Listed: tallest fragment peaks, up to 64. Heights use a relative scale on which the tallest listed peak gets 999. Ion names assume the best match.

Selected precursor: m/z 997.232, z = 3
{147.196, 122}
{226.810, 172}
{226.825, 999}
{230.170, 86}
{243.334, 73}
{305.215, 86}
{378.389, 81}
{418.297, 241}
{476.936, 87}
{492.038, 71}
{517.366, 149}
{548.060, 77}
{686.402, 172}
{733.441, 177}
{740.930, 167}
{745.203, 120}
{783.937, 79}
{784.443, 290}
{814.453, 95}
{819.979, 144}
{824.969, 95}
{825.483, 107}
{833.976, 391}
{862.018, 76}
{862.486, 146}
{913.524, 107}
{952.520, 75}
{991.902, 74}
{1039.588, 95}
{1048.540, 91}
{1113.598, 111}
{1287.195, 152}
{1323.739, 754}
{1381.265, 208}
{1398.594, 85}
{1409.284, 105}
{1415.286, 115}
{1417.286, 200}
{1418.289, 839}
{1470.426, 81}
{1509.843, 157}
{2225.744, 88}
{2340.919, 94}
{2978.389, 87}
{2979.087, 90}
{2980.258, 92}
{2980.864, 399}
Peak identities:
y6	686.402
y7	814.453
y8	913.524
y10	1113.598
y12	1323.739
y14	1509.843
b1	418.297
b2	517.366
b4	733.441
b5	862.486
b7	1048.540
b8^2+	740.930
b9^2+	784.443
b10^2+	833.976
b10-18^2+	824.969
whole tag	305.215
Sequences that fit:
- [TMTpro]-LVTDEGEK[TMTpro]SVPLAEVQPGMLLR, secure
Modifications: a TMTpro tag on the N-terminus and a TMTpro tag on K8
Theoretical neutral mass: 2988.6815 Da
Matched intensity: 38%
Backbone bonds with an ion: 12 of 21
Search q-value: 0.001
Precursor neutral mass: 2988.674 Da
Order not shown by the fragments: T3-D4, G6-E7, P11-L12, A13-E14, P17-R22

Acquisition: The proteins had been digested by trypsin. MS used: Orbitrap Fusion Lumos.